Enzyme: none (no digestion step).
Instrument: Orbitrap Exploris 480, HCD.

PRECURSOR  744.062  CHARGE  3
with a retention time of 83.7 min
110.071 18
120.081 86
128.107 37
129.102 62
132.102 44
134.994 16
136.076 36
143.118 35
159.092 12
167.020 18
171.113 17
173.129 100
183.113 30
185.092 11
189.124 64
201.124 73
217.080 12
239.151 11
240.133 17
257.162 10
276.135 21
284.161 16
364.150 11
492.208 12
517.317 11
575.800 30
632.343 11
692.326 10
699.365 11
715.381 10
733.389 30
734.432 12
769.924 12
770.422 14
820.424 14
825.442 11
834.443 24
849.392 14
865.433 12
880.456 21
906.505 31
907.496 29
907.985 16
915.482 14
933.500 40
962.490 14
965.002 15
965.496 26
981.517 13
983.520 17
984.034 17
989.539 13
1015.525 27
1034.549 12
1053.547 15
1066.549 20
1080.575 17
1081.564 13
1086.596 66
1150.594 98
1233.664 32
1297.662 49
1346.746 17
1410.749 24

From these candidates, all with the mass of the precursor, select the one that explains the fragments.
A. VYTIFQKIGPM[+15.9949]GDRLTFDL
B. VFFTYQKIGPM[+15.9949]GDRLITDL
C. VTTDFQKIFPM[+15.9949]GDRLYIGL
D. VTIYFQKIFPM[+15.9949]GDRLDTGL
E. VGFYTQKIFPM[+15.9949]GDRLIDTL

Option C, VTTDFQKIFPM[+15.9949]GDRLYIGL. The matched b and y ions number 1 for A, 1 for B, 17 for C, 4 for D and 1 for E.

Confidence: strong, 90%
Fragment assignments: y1 +L (132.102), y2 +G (189.124), y8 (906.505), y9 +M[+15.9949] (1053.547), y10 +P (1150.594), y10++ (575.800), y11 +F (1297.662), y12 +I (1410.749), y13++ +K (769.924), y15++ +FQ (907.496), y16++ +D (965.002), y17++ +T (1015.525), b2 +VT (201.124), b6 (692.326), b7 +K (820.424), b8 +I (933.500), b9 +F (1080.575), y2-H2O (171.113), y9-CH4SO (989.539), y10-CH4SO (1086.596), y11-CH4SO (1233.664), y12-CH4SO (1346.746), y14-NH3++ (825.442), y17-CH4SO++ (983.520), b2-H2O (183.113), b3-H2O (284.161), a2 (173.129), internal TD (217.080), internal QK (257.162), internal FQ (276.135), internal TDF (364.150), internal TDFQ (492.208), internal FQKI (517.317), imm. F (120.081), imm. Y (136.076), y13++ isotope (770.422), y16++ isotope (965.496)